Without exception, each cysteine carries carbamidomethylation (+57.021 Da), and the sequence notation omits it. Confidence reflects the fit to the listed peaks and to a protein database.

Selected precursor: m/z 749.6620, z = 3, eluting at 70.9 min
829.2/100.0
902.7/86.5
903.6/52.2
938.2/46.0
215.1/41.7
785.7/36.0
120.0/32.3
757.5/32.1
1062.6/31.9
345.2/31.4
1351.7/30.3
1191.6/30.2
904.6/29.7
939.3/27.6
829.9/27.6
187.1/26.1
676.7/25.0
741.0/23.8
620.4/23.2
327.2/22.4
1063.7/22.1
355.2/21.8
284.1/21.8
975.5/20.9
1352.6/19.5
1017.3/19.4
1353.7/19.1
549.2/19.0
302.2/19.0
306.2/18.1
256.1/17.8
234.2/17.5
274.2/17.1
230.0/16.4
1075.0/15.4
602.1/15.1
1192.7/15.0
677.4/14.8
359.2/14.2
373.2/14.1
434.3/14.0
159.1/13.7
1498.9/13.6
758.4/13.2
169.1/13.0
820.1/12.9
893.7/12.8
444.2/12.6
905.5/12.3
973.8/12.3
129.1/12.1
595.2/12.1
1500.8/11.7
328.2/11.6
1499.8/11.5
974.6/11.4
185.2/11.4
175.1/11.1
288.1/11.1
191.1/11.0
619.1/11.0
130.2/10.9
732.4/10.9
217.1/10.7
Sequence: VDSAAFSAFCESAFHADEASK
Confidence: 0.99
Alternatives: none in contention
Modifications: only the fixed ones
Theoretical neutral mass: 2245.9586 Da
Intensity explained: 60%
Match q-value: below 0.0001
Neutral mass: 2245.964 Da
Order taken from the database: V1-D2, A8-F9, A13-F14, A16-D17, E18-A19, S20-K21
Ion assignments:
234.2 y2
434.3 y4
620.4 y6
757.5 y7
975.5 y9
1062.6 y10
1191.6 y11
1351.7 y12
676.7 y12++
785.7 y14++
829.2 y15++
902.7 y16++
602.1 y16+++
938.2 y17++
973.8 y18++
1017.3 y19++
215.1 b2
302.2 b3
373.2 b4
444.2 b5
741.0 y13-H2O++
820.1 y15-H2O++
893.7 y16-H2O++
274.2 a3
187.1 a2 or b4++
355.2 y10+++ or b4-H2O
120.0 immonium F
758.4 y7 M+1
1063.7 y10 M+1
1192.7 y11 M+1
1352.6 y12 M+1

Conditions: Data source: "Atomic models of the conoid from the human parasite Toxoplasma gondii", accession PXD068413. The specimen is from Toxoplasma gondii. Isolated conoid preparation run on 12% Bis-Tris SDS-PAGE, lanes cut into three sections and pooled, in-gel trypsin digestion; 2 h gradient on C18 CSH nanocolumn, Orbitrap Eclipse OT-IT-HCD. Protein cleavage by trypsin. For these measurements the instrument was Orbitrap Eclipse. Fragment m/z values are accurate only to about 0.5.